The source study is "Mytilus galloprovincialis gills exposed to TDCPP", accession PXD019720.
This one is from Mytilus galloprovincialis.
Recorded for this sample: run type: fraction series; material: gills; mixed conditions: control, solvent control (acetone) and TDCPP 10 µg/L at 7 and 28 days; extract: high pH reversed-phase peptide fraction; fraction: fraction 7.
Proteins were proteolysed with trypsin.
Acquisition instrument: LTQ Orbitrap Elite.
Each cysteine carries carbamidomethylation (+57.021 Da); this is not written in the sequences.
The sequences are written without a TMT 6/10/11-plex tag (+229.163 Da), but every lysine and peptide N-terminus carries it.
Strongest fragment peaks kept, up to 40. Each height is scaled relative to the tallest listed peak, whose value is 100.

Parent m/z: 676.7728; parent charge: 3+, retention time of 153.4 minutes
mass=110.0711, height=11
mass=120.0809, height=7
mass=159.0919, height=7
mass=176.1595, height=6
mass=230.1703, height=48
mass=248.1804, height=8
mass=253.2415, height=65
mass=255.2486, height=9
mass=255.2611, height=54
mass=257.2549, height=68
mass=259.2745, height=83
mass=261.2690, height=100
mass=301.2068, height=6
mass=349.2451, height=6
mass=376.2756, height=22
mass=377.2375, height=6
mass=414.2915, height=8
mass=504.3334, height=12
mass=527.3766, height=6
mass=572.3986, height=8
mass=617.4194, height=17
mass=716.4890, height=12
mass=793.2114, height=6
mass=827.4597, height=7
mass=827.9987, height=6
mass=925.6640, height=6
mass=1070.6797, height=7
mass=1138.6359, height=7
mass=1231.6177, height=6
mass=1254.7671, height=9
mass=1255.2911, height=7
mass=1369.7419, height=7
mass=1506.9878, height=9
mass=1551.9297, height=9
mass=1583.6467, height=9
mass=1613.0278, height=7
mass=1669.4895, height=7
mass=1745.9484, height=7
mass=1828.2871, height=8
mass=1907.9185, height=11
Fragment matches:
376.2756  y1
504.3334  y2
617.4194  y3
716.4890  y4
301.2068  b1
414.2915  b2
527.3766  b3
230.1703  cleaved tag
First choice: ALLKDAEIVIQK (fairly confident, 90%)
Chemical formula: C85[13C]12H169N18[15N]3O24 | Mass error: +0.1 ppm | Share of listed intensity explained: 19% | Bond coverage: 7 of 11 | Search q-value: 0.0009 | Organism: Mytilus galloprovincialis | Precursor neutral mass: 2027.297 Da